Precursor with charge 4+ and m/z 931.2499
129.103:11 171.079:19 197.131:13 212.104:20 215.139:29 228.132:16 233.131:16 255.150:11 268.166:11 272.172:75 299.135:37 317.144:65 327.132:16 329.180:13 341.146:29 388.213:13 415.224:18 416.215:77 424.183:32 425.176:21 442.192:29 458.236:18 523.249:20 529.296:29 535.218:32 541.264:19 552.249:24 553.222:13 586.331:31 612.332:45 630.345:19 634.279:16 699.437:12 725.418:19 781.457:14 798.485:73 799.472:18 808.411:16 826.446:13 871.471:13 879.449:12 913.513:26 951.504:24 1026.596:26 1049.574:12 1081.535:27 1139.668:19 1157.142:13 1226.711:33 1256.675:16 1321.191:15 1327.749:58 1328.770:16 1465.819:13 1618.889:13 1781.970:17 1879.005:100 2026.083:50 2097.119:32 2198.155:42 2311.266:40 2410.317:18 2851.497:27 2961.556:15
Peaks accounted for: 272.172 is y2 +PR, 458.236 is y4 +GE, 586.331 is y5 +K, 798.485 is y7 +VL, 913.513 is y8 +D, 1026.596 is y9 +L, 1139.668 is y10 +L, 1226.711 is y11 +S, 1327.749 is y12 +T, 1618.889 is y15 +GPH, 1781.970 is y16 +Y, 1879.005 is y17 +P, 2026.083 is y18 +F, 2097.119 is y19 +A, 2198.155 is y20 +T, 2311.266 is y21 +L, 2410.317 is y22 +V, 2851.497 is y26, 317.144 is b3 +STQ, 416.215 is b4 +V, 529.296 is b5 +I, 630.345 is b6 +T, 781.457 is y7-NH3, 2961.556 is y27-H2O, 171.079 is b2-H2O, 299.135 is b3-H2O, 612.332 is b6-H2O, 725.418 is b7-H2O, 951.504 is b9-NH3, 212.104 is int. PN, 215.139 is int. IT, 329.180 is int. TQV, 341.146 is int. PNE, 442.192 is int. PNET, 541.264 is int. PNETV
Plausible peptides:
1. STQVITIQPNETVLTAFPYGPHTSLLDVLKGEPR, probability 99%
Modified residues: none; Molecular formula: C168H269N43O52; Calculated mass: 3720.9727 Da; Mass error: -0.6 ppm; Intensity explained: 71%

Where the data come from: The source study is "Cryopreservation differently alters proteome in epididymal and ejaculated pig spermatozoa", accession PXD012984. Taxon: Sus scrofa domesticus. Sample details: material: spermatozoa. Digestion was done with trypsin. MS instrument: TripleTOF 5600.